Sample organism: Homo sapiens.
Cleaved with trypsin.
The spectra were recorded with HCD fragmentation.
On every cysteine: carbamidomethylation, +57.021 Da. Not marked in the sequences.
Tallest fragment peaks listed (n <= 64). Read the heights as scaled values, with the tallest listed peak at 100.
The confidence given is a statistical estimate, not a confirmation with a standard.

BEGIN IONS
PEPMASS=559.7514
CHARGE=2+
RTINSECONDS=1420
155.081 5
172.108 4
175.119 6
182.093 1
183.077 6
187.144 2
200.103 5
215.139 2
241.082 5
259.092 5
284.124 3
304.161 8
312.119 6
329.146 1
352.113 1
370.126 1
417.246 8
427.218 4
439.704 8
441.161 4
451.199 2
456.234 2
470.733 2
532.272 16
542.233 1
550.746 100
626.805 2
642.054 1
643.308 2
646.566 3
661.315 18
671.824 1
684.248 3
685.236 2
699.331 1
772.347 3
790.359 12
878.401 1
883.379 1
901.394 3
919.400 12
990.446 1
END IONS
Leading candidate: QAEEEDLQ(deam)R [high]
Modified residues: deamidation on Q8
Chemical formula: C44H71N13O21
Share of listed intensity explained: 85%
Backbone bonds with an ion: 8 of 8
Measured neutral mass: 1117.488 Da
Explained peaks: 175.119 y1; 304.161 y2; 417.246 y3; 532.272 y4; 661.315 y5; 790.359 y6; 919.400 y7; 990.446 y8; 200.103 b2; 329.146 b3; 643.308 y5-18; 772.347 y6-18; 901.394 y7-18; 451.199 y7-18^2; 182.093 b2-18; 183.077 b2-17; 312.119 b3-17; 441.161 b4-17; 684.248 b6-18; 685.236 b6-17; 172.108 a2; 550.746 prec-18^2; 241.082 internal-EE-18; 259.092 internal-EE